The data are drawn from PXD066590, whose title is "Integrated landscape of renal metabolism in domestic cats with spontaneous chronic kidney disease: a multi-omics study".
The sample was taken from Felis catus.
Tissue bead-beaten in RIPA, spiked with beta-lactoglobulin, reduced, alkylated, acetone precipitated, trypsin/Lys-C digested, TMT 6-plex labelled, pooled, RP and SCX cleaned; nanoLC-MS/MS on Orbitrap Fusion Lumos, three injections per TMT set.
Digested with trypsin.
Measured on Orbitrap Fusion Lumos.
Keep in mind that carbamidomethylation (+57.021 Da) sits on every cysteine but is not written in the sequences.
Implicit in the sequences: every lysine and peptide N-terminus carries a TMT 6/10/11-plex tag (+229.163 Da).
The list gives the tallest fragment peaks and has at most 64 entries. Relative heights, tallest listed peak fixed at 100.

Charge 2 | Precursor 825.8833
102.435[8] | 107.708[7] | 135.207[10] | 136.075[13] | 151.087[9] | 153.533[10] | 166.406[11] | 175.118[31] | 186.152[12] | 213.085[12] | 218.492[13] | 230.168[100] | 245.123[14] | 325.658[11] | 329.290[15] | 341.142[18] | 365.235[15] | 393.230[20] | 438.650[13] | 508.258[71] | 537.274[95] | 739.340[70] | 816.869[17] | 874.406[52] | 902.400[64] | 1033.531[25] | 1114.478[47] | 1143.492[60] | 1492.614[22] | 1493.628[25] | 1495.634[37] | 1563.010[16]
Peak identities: 136.08 [Imm-Y]; 175.12 [y1]; 213.09 [internal-PD]; 230.17 [whole tag]; 245.12 [y2-NH3]; 341.14 [internal-PDQ]; 365.24 [a1]; 393.23 [b1]; 508.26 [b2]; 537.27 [y4]; 739.34 [b5]; 816.87 [p-H2O 2+]; 874.41 [a6]; 902.40 [b6]; 1114.48 [b8]; 1143.49 [y10]
Top hit: YDSSGYPDQFSR
Match confidence: very strong, 99%
Mods: only the fixed ones; Elemental formula: C70[13C]4H104N17[15N]O25; Share of listed intensity explained: 74%; Backbone bonds with an ion: 6 of 11; Protein match: Tight junction protein 1 (TJP1, A0ABI7WLL3); Neutral mass: 1649.752 Da